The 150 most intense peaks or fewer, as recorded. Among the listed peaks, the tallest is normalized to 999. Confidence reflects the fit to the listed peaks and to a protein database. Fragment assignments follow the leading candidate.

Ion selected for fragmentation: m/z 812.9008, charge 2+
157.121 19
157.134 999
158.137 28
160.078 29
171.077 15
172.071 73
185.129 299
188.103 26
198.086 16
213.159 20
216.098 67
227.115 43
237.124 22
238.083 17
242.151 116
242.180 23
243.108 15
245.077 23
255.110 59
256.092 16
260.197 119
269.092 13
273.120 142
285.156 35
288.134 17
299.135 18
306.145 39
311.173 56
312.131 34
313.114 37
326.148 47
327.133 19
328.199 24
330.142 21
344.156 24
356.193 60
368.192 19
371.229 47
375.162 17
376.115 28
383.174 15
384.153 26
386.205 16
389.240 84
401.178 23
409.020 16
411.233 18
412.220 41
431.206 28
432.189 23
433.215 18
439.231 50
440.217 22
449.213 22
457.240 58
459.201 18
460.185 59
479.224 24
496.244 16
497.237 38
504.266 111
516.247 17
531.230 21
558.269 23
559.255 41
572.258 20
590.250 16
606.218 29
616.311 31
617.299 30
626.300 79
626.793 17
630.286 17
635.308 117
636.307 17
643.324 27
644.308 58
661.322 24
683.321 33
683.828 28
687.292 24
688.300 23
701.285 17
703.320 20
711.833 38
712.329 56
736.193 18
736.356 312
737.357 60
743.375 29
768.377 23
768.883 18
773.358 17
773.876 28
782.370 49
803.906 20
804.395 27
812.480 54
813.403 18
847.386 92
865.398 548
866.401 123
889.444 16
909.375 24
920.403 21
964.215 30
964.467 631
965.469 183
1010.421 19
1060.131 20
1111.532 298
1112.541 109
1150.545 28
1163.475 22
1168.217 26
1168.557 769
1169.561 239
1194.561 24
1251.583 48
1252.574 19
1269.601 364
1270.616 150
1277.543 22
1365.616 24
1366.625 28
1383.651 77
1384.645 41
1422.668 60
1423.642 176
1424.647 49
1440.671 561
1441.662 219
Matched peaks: y2 = 260.20, y3 = 389.24, y4 = 504.27, y5 = 635.31, y6 = 736.36, y7 = 865.40, y8 = 964.47, y9 = 1111.53, y10 = 1168.56, y11 = 1269.60, y12 = 1383.65, y13 = 1440.67, b2 = 185.13, b3 = 242.15, b4 = 356.19, b5 = 457.24, b9 = 889.44, y3-H2O = 371.23, y5-H2O = 617.30, y7-H2O = 847.39, y10-H2O = 1150.55, y11-H2O = 1251.58, y11-H2O^2 = 626.30, y11-NH3^2 = 626.79, y12-NH3 = 1366.63, y12-H2O^2 = 683.32, y13-H2O = 1422.67, y13-NH3 = 1423.64, y13-H2O^2 = 711.83, y13-NH3^2 = 712.33, y14-H2O^2 = 768.38, b5-H2O = 439.23, b5-NH3 = 440.22, b6-NH3 = 497.24, b7-H2O = 643.32, b7-NH3 = 644.31, b8-NH3 = 743.38, a2 = 157.13, a4 = 328.20, internal-GN = 172.07, internal-NT-CO = 188.10, internal-NT-H2O = 198.09, internal-NT = 216.10, internal-DE = 245.08, internal-GNT-H2O = 255.11, internal-GNT = 273.12, internal-IGN = 285.16, internal-TGF-H2O = 288.13, internal-TGF = 306.15, internal-GNTG = 330.14, internal-MDE = 376.12, internal-IGNT = 386.21, a2 M+1 = 158.14, y5 M+1 = 636.31, y12-H2O^2 M+1 = 683.83, y6 M+1 = 737.36, y14-H2O^2 M+1 = 768.88, y7 M+1 = 866.40, y8 M+1 = 965.47, y9 M+1 = 1112.54, y10 M+1 = 1169.56, y11 M+1 = 1270.62, y12 M+1 = 1384.65, y13-NH3 M+1 = 1424.65, y13 M+1 = 1441.66
Match: AIGNTGFVETMDELK
Conf.: 0.99
Close rivals: nothing close
PTMs: none
Calculated monoisotopic mass: 1623.7814 Da
Precursor mass error: +3.5 ppm
Share of listed intensity explained: 84%
Bonds covered: 12 of 14
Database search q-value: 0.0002
Neutral mass: 1623.787 Da
Order not shown by the fragments: A1-I2, L14-K15

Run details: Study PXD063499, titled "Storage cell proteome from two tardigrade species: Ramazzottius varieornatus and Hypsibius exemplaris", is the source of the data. Species listed for the study: Ramazzottius varieornatus and Hypsibius exemplaris. Proteins were proteolysed with trypsin. Tandem mass spectra were obtained on Orbitrap Exploris 480 by means of HCD fragmentation.